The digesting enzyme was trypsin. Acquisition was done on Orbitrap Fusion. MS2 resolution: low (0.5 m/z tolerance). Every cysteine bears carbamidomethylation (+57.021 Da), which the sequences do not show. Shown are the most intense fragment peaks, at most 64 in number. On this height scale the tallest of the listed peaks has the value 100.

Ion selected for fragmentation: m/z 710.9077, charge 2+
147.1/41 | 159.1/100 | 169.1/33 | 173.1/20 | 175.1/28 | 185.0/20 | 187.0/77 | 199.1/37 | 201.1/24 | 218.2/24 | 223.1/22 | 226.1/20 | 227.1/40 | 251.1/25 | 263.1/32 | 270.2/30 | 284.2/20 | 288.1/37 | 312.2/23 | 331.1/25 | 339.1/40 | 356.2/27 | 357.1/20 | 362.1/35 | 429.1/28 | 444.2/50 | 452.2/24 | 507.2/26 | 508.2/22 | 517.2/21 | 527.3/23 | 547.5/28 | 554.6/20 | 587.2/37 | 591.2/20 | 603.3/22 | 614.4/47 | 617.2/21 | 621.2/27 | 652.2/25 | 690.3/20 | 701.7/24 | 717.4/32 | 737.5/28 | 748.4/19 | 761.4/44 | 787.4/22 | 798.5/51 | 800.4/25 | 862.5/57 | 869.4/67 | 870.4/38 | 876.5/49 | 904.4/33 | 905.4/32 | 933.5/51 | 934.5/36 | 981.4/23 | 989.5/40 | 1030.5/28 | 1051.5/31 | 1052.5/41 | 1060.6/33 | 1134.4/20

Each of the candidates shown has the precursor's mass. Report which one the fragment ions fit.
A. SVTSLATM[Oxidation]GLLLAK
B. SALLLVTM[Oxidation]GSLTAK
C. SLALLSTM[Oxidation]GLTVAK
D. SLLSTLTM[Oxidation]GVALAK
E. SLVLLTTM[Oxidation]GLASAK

A fits best. The b and y ions that match come to 10 for A, 5 for B, 3 for C, 5 for D and 3 for E.

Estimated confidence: confident
Identified fragments: {"147.1": "y1+", "218.2": "y2+", "331.1": "y3+", "444.2": "y4+", "614.4": "y6+", "761.4": "y7+", "862.5": "y8+", "933.5": "y9+", "187.0": "b2+", "288.1": "b3+", "201.1": "y2-NH3+", "169.1": "b2-H2O+", "270.2": "b3-H2O+", "159.1": "a2+", "701.7": "precursor-H2O++", "934.5": "y9+ M+1"}